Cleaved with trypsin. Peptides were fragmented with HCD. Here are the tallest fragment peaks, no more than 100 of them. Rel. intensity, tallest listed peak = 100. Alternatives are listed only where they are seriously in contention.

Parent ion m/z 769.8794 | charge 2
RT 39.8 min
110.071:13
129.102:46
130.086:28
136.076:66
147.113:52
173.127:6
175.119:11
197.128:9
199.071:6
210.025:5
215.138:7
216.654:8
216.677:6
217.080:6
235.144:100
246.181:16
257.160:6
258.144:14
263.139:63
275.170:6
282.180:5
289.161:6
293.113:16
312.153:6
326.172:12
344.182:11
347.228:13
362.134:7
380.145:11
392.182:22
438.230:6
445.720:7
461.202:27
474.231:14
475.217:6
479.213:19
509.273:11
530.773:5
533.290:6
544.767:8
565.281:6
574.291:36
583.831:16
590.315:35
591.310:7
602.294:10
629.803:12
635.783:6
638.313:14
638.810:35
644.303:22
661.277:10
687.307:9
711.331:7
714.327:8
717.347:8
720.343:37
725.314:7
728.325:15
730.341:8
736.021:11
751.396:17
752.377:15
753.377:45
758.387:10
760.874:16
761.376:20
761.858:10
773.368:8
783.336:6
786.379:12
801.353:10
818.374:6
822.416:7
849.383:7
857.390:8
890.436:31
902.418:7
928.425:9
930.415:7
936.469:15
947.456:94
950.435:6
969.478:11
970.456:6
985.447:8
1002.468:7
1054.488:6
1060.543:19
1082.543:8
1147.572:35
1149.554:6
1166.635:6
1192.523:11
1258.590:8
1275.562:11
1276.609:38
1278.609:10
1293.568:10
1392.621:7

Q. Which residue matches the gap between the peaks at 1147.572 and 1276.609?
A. Spacing 129.037 -> glutamate (E), residue mass 129.043.

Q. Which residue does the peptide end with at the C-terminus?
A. Lysine, K.

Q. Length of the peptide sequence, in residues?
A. It has 14 residues.

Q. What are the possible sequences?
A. VYESIGHYGGETVK (prob. 99%)

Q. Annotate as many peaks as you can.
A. 110.071 (immonium H); 129.102 (y1-H2O+); 130.086 (y1-NH3+); 136.076 (immonium Y); 147.113 (y1+); 199.071 (internal ES-H2O); 217.080 (internal ES); 235.144 (a2+); 246.181 (y2+); 258.144 (internal SIG); 263.139 (b2+); 293.113 (internal YE); 347.228 (y3+); 362.134 (internal YES-H2O); 380.145 (internal YES); 392.182 (b3+); 445.720 (y8++); 461.202 (b4-H2O+); 474.231 (y9++); 479.213 (b4+); 530.773 (y10++); 533.290 (y5+); 565.281 (y11-H2O++); 574.291 (y11++); 590.315 (y6+); 629.803 (y12-H2O++); 638.810 (y12++); 711.331 (y13-H2O++); 720.343 (y13++); 753.377 (y7+); 758.387 (a7+); 760.874 (prec-H2O++); 761.376 (prec-H2O++ M+1); 786.379 (b7+); 890.436 (y8+); 947.456 (y9+); 1060.543 (y10+); 1147.572 (y11+); 1192.523 (b11+); 1275.562 (b12-H2O+); 1276.609 (y12+); 1293.568 (b12+)

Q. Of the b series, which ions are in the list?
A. b2, b3, b4, b7, b11 and b12.

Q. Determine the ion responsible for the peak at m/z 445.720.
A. The peak at m/z 445.720 is the ion y8++, which here means the last 8 residues (HYGGETVK), charge 2+.

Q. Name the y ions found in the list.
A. y1, y2, y3, y5, y6, y7, y8, y9, y10, y11, y12 and y13.

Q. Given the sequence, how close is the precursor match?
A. We calculate m/z 769.8779, so the error is +1.9 ppm.